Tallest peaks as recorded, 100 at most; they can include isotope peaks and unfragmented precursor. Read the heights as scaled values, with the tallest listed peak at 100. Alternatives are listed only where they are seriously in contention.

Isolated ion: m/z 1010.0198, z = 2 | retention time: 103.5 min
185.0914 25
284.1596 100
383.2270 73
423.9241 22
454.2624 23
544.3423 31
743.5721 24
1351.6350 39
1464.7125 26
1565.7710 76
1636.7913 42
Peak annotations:
b2	185.0914
b3	284.1596
b4	383.2270
b5	454.2624
y6	544.3423
y13	1351.6350
y14	1464.7125
y15	1565.7710
y16	1636.7913
Candidates:
1. SPVVATIDFDDSIDAAAIAK (90%)
Modifications: none
Formula: C89H143N21O32
Theoretical neutral mass: 2018.0208 Da
Precursor mass error: +2.1 ppm
Matched intensity: 90%
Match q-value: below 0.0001
Measured neutral mass: 2018.025 Da
Residues whose order the peaks leave open: S1-P2, D8-D14, A15-K20

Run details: Species: Microbacterium sp. Recorded for this sample: strain: Viu2A. enzyme=trypsin. The measurements were made on Q Exactive HF.